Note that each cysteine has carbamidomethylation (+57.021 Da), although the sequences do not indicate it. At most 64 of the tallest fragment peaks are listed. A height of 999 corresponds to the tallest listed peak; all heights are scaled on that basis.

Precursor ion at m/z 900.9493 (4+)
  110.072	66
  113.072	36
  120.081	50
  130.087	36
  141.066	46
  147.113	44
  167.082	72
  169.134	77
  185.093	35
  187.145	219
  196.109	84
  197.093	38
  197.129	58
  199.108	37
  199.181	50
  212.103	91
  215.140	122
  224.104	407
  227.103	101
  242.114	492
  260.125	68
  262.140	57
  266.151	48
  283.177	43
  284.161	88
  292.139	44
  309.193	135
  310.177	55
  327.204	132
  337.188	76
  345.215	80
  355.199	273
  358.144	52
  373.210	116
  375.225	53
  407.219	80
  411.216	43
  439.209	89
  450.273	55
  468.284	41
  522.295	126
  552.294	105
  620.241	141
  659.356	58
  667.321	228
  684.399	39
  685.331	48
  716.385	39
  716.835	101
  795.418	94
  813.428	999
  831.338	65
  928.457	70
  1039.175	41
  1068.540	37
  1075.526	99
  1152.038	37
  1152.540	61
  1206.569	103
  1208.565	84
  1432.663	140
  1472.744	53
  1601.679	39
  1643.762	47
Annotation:
147.113 y1 +K
262.140 y2 +D
375.225 y3 +L
522.295 y4 +F
659.356 y5 +H
813.428 y7 +PG
407.219 y7++
928.457 y8 +D
1075.526 y9 +F
1206.569 y10 +M
1432.663 y12 +PE
716.835 y12++
1643.762 y14 +PN
1039.175 y27+++
260.125 b3 +GTT
373.210 b4 +I
130.087 y1-NH3
795.418 y7-H2O
141.066 b2-H2O
242.114 b3-H2O
355.199 b4-H2O
468.284 b5-H2O
345.215 a4
187.145 int. TI-CO
197.129 int. TI-H2O
199.108 int. PE-CO
212.103 int. PN
215.140 int. TI
227.103 int. PE
292.139 int. PGH
358.144 int. PEM
439.209 int. PGHF
552.294 int. PGHFL
620.241 int. PEMFD
667.321 int. PGHFLD
110.072 imm. H
120.081 imm. F
ID: GTTIITSLTSVLHNDKEFPNPEMFDPGHFLDK [0.90]
Chemical formula: C162H246N40O51S; Theoretical neutral mass: 3599.7606 Da; Precursor error: +2.1 ppm; From protein: Cytochrome P450 2C18 (CYP2C18, P33260); Organism: Homo sapiens

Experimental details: The origin of the sample is Homo sapiens. Protein cleavage by trypsin. Note that fragmentation was by HCD.